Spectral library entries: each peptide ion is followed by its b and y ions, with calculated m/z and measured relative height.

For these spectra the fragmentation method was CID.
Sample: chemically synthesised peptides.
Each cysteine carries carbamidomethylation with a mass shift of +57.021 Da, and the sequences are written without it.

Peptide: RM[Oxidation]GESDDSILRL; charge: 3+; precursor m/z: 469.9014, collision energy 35
245.608(1) = b4^2
257.689(5) = y4^2
288.203(13) = y2
289.124(2) = b5^2
301.205(6) = y5^2
346.637(6) = b6^2
358.719(4) = y6^2
401.287(100) = y3
404.151(18) = b7^2
416.232(2) = y7^2
447.667(27) = b8^2
490.208(23) = b4
504.209(64) = b9^2
514.371(16) = y4
560.751(11) = b10^2
577.240(3) = b5
601.403(9) = y5
638.801(81) = b11^2
692.267(5) = b6
716.430(2) = y6
807.294(4) = b7
894.326(4) = b8

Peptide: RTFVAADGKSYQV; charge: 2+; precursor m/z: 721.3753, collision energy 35
246.145(6) = y2
258.156(1) = b2
405.224(7) = b3
409.208(3) = y3
469.733(18) = y9^2
496.240(4) = y4
504.293(31) = b4
517.275(7) = b10^2
519.267(3) = y10^2
575.330(36) = b5
592.801(2) = y11^2
598.807(16) = b11^2
624.335(4) = y5
643.325(5) = y12^2
646.367(60) = b6
662.836(38) = b12^2
681.357(60) = y6
761.394(100) = b7
796.384(21) = y7
818.416(18) = b8
867.421(7) = y8
938.458(10) = y9
946.510(56) = b9
1033.542(13) = b10
1037.526(1) = y10
1196.606(27) = b11
1285.642(2) = y12

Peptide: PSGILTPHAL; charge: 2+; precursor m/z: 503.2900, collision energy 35
185.092(8) = b2
203.139(4) = y2
242.114(9) = b3
340.198(18) = y3
355.198(31) = b4
402.224(36) = b8^2
437.251(100) = y4
454.764(4) = y9^2
468.282(34) = b5
538.298(36) = y5
569.329(20) = b6
651.382(40) = y6
666.382(2) = b7
764.466(4) = y7
803.441(5) = b8
821.488(24) = y8
874.478(2) = b9
908.520(12) = y9

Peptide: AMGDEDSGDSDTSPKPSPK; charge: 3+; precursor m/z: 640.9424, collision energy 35
203.085(2) = b2
375.133(2) = b4
421.243(2) = y8^2
504.176(2) = b5
522.272(2) = y10^2
608.296(6) = y12^2
619.203(2) = b6
651.812(7) = y13^2
653.398(2) = y6
709.326(14) = y14^2
773.847(12) = y15^2
831.360(6) = y16^2
841.478(1) = y8
859.871(100) = y17^2

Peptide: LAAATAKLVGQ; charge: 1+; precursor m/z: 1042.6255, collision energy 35
428.250(3) = b5
499.287(6) = b6
544.345(5) = y5
615.382(3) = y6
627.382(9) = b7
716.430(3) = y7
740.466(43) = b8
787.467(3) = y8
839.535(100) = b9
858.504(4) = y9
896.556(35) = b10

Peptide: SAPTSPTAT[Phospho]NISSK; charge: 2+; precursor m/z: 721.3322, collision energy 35
321.177(3) = y3
434.261(1) = y4
444.209(3) = b5
548.304(2) = y5
593.771(14) = y11^2
642.309(100) = b7
677.816(3) = y13^2
713.346(3) = b8
894.360(1) = b9
901.403(1) = y8
998.455(19) = y9
1085.487(4) = y10
1283.588(1) = y12

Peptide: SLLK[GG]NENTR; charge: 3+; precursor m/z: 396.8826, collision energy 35
201.123(13) = b2
276.167(2) = y2
278.676(2) = b4^2
314.207(3) = b3
317.151(4) = y5^2
390.210(7) = y3
438.220(11) = y6^2
494.762(100) = y7^2
519.252(1) = y4
551.304(1) = y8^2
556.345(2) = b4
633.295(2) = y5

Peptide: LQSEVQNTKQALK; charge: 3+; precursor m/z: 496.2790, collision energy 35
242.150(15) = b2
329.182(1) = b3
458.225(2) = b4
459.293(1) = y4
465.772(1) = y8^2
515.306(4) = y9^2
579.828(7) = y10^2
614.320(7) = b11^2
623.344(100) = y11^2
670.862(2) = b12^2
687.373(14) = y12^2
688.435(3) = y6

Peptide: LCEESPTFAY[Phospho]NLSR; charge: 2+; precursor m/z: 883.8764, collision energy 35
262.151(1) = y2
274.122(5) = b2
375.235(2) = y3
403.165(5) = b3
489.278(7) = y4
526.234(1) = y8^2
532.207(11) = b4
574.760(4) = y9^2
618.276(1) = y10^2
619.239(13) = b5
716.292(2) = b6
732.308(23) = y5
747.319(4) = y12^2
803.345(39) = y6
817.340(8) = b7
827.334(9) = y13^2
950.413(22) = y7
964.408(14) = b8
1035.445(10) = b9
1051.461(10) = y8
1148.514(100) = y9
1235.546(51) = y10
1278.475(4) = b10
1364.588(7) = y11
1392.518(3) = b11
1493.631(11) = y12
1505.602(5) = b12
1592.634(3) = b13

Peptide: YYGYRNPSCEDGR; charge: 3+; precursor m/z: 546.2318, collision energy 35
232.140(3) = y2
327.134(9) = b2
384.155(1) = b3
410.666(3) = y7^2
476.210(2) = y4
501.227(4) = b8^2
581.243(1) = b9^2
627.270(4) = y10^2
636.241(5) = y5
655.781(100) = y11^2
703.320(4) = b5
737.312(9) = y12^2
817.363(1) = b6